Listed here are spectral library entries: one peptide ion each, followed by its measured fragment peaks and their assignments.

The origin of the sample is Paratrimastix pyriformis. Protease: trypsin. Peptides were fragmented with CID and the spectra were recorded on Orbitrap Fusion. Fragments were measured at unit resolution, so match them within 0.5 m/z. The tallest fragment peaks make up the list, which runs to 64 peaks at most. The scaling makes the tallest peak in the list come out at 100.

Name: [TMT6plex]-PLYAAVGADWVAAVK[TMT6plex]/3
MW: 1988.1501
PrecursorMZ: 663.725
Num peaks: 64
313.37 2
342.14 2
376.31 64 y(1)
377.38 13 y(1)+i
451.59 4
457.27 3 y(2)-H2O
475.32 43 y(2)
476.21 11 y(2)+i
487.04 3
489.22 4
490.29 2
491.16 6
503.06 2
529.66 2
541.37 3
543.30 2
544.78 6
546.39 25 y(3)
547.39 6 y(3)+i
548.94 3
550.27 2
560.22 5
589.42 3
597.89 3
598.99 4
599.87 2
601.35 2
603.27 2 b(3)
604.98 3
614.33 4
615.47 3
617.40 32 y(4)
618.47 13 y(4)+i
619.27 2
623.11 3
623.81 3
624.91 2
637.57 30 b(10)^2
646.38 3
647.23 2
648.55 2
652.04 7
652.71 7
654.12 3
655.23 11
680.30 2
687.20 58 b(11)^2
689.80 2
716.40 5 y(5)
717.28 2 y(5)+i
722.71 73 b(12)^2
745.33 3 b(5)
746.44 3
758.28 100 b(13)^2
767.40 2
807.76 99 b(14)^2
809.24 2
813.38 3
836.44 3
844.45 5 b(6)
845.57 3 b(6)+i
972.59 2 b(8)
1087.66 9 b(9)
1088.58 6
Confidence: confident

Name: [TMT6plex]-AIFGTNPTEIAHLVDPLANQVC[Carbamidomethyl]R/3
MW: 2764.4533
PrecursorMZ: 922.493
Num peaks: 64
414.41 5 b(2)
465.23 5
498.80 9
507.24 5
508.01 5
558.26 6
561.42 7 b(3)
572.05 19
637.79 5
672.98 5 b(11)^2
676.21 11
677.12 7
711.58 25 y(12)^2
717.41 7
719.24 5
727.41 7
741.41 47 b(12)^2
742.33 15
747.19 5 y(13)^2
774.42 5
781.36 5
782.54 5
798.16 75 b(13)^2
803.43 5 y(14)^2
831.71 5
833.48 32 b(6)
834.57 13 b(6)+i
847.76 48 b(14)^2
849.55 7
881.60 5
887.45 24
888.36 7
896.29 6
904.81 49 b(15)^2
905.52 95
906.73 5
943.66 5
957.45 100 y(8)
958.48 52 y(8)+i
959.70 8
992.66 10
993.84 9
1001.44 5
1046.03 6
1072.62 38 y(9)
1073.54 15 y(9)+i
1114.69 16
1115.51 8
1160.70 18 b(9)
1161.68 8 b(9)+i
1171.72 52 y(10)
1172.74 27 y(10)+i
1173.74 5
1216.57 9 b(21)^2
1274.00 18
1274.89 13
1284.74 24 y(11)
1285.76 15 y(11)+i
1305.96 5
1344.84 38 b(11)
1345.88 25 b(11)+i
1421.69 10 y(12)
1422.82 14
1492.71 5 y(13)
Confidence: confident

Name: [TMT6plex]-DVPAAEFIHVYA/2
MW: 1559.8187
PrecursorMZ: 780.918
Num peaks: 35
237.11 2
345.25 2 b(1)
382.23 1
406.77 1
444.26 2 b(2)
480.25 4
489.30 5 y(4)
536.77 2
591.37 7
596.29 1
602.32 1 y(5)
605.30 93 b(9)^2
606.02 4
606.64 3
640.86 6
654.80 100 b(10)^2
656.06 4
683.38 2 b(5)
722.41 5
727.19 1
736.37 42 b(11)^2
737.65 3
745.42 1
749.32 1
768.48 1
769.66 2
771.89 7 p-H2O^2
812.42 7 b(6)
959.55 8 b(7)
1071.89 1
1072.70 32 b(8)
1073.88 1 b(8)+i
1117.59 2 y(10)
1209.64 2 b(9)
1216.74 1
Confidence: confident

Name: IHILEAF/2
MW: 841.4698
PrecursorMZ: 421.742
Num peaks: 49
120.08 10 immonium F
166.09 57 y(1)
166.96 1
215.21 1
230.18 2
237.14 26 y(2)
251.21 5 b(2)
316.27 1
330.29 2
339.20 6 b(6)^2
345.24 6
348.27 1
364.04 5
366.03 5 y(3)
369.24 2
372.48 1
376.41 3
377.38 1
382.20 3
382.91 1
388.22 6
393.91 1
398.70 6
399.57 2
400.77 2
402.83 2
403.84 1
407.38 2
412.75 28 p-H2O^2
413.48 2
415.68 4
429.21 1
433.39 1
444.08 1
453.22 2
453.96 1
474.61 1
477.32 7 b(4)
479.24 3 y(4)
491.41 2
539.21 1
564.37 1
592.19 3 y(5)
606.34 32 b(5)
607.44 1 b(5)+i
659.26 2
677.35 100 b(6)
678.44 5 b(6)+i
696.26 2
Confidence: confident